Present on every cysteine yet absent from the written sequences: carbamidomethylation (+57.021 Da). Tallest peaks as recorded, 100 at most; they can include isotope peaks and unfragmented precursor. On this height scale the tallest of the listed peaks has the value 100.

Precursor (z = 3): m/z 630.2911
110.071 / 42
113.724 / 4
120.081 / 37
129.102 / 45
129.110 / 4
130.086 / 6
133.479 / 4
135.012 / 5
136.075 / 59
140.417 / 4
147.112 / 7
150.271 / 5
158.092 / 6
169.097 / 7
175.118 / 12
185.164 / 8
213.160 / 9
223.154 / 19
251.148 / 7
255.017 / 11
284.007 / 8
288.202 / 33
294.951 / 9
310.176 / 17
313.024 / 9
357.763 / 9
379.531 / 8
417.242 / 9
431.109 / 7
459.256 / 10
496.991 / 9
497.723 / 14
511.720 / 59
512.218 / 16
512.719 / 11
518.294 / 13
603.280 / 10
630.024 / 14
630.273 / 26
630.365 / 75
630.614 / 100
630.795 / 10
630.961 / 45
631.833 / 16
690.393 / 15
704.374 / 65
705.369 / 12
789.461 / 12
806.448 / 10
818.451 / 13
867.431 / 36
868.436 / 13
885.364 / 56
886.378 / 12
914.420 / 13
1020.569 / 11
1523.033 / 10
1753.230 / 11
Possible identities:
1) SGYREYEHYWTELR, probability 99%
Theoretical neutral mass: 1887.8540 Da; Explained intensity: 38%; Cleavages seen: 7 of 13; Species: Homo sapiens; Order not fixed by the main ion series: S1-E7
Annotation: 175.118 -> y1 +R | 288.202 -> y2 +L | 417.242 -> y3 +E | 518.294 -> y4 +T | 704.374 -> y5 +W | 867.431 -> y6 +Y | 885.364 -> b7 | 511.720 -> b8++ +H | 158.092 -> y1-NH3 | 110.071 -> imm H | 136.075 -> imm Y | 512.218 -> b8++ isotope | 512.719 -> b8++ 2nd isotope | 868.436 -> y6 isotope

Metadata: The specimen is from Homo sapiens. The sample was digested using trypsin. Note that fragmentation was by HCD.